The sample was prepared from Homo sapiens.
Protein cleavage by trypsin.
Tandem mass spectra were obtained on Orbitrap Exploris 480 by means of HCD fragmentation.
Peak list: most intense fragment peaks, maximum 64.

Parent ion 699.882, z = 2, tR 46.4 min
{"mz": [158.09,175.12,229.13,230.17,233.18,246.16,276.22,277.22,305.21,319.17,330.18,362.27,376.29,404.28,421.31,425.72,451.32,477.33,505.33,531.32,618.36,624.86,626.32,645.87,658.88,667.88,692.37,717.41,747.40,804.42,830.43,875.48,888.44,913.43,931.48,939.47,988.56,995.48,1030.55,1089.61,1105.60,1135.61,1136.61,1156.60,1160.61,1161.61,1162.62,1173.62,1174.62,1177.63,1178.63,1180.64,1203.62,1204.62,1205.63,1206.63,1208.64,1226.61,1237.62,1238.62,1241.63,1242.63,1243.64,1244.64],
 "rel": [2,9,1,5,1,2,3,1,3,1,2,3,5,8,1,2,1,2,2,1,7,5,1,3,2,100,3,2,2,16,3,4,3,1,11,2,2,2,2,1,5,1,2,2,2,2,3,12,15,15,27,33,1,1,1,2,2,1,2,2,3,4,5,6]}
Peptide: [+304.2071]-VTM[+15.9949]ESALTAR 0.90
Mods: a TMTpro tag on the N-terminus and oxidation on M3
Bonds covered: 8 of 9
From protein: Unconventional myosin-Ic (MYO1C, O00159)
Organism: Homo sapiens
Residues whose order the peaks leave open: L7-T8
Ion assignments:
  667.88 prec-CH4SO^2
  931.48 y9-CH4SO
  175.12 y1
  404.28 b1
  618.36 y6
  376.29 a1
  875.48 b6-CH4SO
  305.21 whole tag
  830.43 y8-CH4SO
  505.33 b2
  939.47 b6
  747.40 y7
  330.18 y3-NH3
  1206.63 b9-H2O
  717.41 b4-CH4SO
  988.56 b7-CH4SO
  158.09 y1-NH3
  477.33 a2
  246.16 y2
  995.48 y9
  531.32 y5
  229.13 y2-NH3
  1089.61 b8-CH4SO